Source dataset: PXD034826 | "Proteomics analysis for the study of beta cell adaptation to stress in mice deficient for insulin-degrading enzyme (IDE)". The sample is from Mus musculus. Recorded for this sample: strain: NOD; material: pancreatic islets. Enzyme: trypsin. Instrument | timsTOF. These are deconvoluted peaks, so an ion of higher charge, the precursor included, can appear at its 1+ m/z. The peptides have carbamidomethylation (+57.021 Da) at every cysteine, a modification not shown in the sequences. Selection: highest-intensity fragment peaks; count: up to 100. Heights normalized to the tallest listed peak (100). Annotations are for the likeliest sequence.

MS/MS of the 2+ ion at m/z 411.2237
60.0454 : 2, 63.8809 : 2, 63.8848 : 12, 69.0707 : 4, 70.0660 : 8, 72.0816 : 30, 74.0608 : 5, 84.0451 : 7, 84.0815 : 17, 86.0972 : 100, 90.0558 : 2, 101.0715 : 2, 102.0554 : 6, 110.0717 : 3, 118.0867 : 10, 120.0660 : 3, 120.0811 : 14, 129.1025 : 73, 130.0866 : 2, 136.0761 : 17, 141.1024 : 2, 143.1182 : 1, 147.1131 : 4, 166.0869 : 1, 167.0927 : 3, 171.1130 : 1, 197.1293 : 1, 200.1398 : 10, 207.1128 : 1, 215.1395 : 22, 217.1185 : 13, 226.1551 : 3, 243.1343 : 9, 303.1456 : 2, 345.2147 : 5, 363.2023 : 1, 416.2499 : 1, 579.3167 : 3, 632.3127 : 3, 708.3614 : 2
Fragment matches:
m/z 70.0660: P immonium
m/z 74.0608: T immonium
m/z 84.0451: E-18 immonium
m/z 84.0815: K-17 immonium
m/z 86.0972: L/I immonium
m/z 102.0554: y1-18
m/z 120.0660: y1
m/z 136.0761: Y immonium
m/z 200.1398: internal AK
m/z 215.1395: a2
m/z 217.1185: y2
m/z 226.1551: internal KP
m/z 243.1343: b2
m/z 345.2147: y3
m/z 363.2023: internal YAK
m/z 416.2499: y4
m/z 579.3167: y5
m/z 708.3614: y6
Interpretation: IEYAKPT (fairly high)
Modifications: none
Theoretical neutral mass: 820.4331 Da
Cleavages seen: 6 of 6
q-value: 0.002
Protein match: Heterogeneous nuclear ribonucleoprotein L (Hnrnpl, Q8R081)
Organism: Mus musculus
Neutral mass: 820.433 Da
Specificity: one end was not made by the enzyme
Residues whose order the peaks leave open: none